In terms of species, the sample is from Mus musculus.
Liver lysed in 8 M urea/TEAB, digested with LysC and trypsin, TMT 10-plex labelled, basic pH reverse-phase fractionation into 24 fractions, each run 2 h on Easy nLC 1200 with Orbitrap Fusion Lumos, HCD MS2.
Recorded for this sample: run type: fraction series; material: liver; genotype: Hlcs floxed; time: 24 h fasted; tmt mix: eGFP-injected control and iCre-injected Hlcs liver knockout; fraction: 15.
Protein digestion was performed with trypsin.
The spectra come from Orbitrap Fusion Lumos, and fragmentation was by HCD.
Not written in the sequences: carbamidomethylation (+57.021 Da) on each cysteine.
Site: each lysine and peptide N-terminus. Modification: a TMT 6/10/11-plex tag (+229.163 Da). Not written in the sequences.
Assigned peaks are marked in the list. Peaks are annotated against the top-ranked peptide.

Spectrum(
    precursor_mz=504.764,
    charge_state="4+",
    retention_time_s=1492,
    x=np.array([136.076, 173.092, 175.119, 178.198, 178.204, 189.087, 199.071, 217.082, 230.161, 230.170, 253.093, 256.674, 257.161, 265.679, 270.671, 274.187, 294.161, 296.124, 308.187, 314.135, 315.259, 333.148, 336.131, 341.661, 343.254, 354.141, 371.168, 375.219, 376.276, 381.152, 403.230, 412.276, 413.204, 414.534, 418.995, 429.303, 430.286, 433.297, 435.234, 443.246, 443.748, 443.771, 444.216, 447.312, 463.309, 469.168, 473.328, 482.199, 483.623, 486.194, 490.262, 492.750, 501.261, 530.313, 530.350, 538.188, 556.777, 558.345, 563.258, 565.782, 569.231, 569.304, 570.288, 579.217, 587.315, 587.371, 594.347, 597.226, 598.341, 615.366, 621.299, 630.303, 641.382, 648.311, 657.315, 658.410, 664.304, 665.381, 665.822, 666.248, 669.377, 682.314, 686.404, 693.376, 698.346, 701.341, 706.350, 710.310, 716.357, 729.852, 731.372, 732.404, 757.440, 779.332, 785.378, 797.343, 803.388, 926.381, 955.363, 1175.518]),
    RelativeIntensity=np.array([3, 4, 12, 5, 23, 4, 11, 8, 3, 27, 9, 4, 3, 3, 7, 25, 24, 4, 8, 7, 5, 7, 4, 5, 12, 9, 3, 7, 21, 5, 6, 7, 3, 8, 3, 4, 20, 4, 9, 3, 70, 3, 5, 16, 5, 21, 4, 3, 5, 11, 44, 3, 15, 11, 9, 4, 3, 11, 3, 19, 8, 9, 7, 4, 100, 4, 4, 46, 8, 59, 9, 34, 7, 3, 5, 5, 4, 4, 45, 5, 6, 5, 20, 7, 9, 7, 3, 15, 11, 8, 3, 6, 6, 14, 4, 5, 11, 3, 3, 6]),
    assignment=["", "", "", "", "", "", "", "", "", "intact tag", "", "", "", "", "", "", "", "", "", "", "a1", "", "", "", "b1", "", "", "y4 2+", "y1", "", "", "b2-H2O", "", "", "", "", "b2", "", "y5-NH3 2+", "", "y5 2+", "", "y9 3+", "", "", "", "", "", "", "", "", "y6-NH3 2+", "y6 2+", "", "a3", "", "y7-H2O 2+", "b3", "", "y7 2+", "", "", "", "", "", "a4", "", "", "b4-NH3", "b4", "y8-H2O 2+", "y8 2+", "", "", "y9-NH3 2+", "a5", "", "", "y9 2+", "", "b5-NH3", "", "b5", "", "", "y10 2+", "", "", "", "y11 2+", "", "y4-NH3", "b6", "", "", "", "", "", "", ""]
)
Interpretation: LSQGAAEEDHGCRK (0.99)
Mods: only the fixed ones
Monoisotopic mass: 2015.0260 Da
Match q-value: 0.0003
Source protein: C-type mannose receptor 2 (Mrc2, Q64449)
Residues: 509-522
Species: Mus musculus